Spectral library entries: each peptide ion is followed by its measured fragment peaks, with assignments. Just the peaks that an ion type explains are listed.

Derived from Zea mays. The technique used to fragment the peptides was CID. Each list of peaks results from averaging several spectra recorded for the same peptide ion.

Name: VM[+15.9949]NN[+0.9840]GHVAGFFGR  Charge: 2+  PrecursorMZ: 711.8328
247.11	12	b2
379.20	18	y3
476.18	14	b4
505.20	7	a5
526.27	9	y4
531.75	12	y10++
533.20	7	b5
580.25	10	y11-NH3++
583.29	42	y5
588.77	38	y11++
606.26	13	b6-CH4SO
630.29	17	y12-CH4SO++
653.79	13	y12-NH3++
654.32	78	y6
662.29	40	y12++
670.25	31	b6
679.82	100	prec-CH4SO++
702.82	38	prec-H2O++
703.32	50	prec-NH3++
741.32	11	a7
753.39	49	y7
769.32	24	b7
776.35	10	b8-CH4SO
840.35	17	b8
890.45	25	y8
947.47	26	y9
1044.45	9	b10
1062.49	24	y10
1176.54	32	y11
Confidence: near certain, 99%

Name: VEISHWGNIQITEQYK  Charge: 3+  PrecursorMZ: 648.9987
462.21	9	b8++
518.76	20	b9++
566.28	11	b5
567.28	10	y4
668.32	98	y5
752.36	20	b6
763.39	9	y6-H2O
781.40	100	y6
791.38	5	b7-H2O
858.93	26	y14++
892.43	18	y7-NH3
909.45	40	y7
910.46	20	y7 isotope
923.43	59	b8
1036.51	18	b9
1164.56	8	b10
Confidence: near certain, 99%

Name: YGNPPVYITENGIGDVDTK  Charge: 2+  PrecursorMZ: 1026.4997
248.15	5	y2
294.17	7	int. PPV
335.13	8	b3
363.18	8	y3
415.15	5	b4-NH3
432.18	9	b4
529.23	15	b5
611.26	13	b6-NH3
634.29	22	y6
774.34	5	b7-NH3
791.36	12	b7
804.39	5	y8
850.41	5	y16-H2O++
859.42	100	y16++
904.45	33	b8
916.44	7	y17++
916.95	13	y17++ isotope
918.44	13	y9
1017.97	32	prec-NH3++
1029.51	9	y10-H2O
1030.44	8	y10-NH3
1047.49	13	y10
1148.53	32	y11
1261.63	7	y12
Confidence: near certain, 99%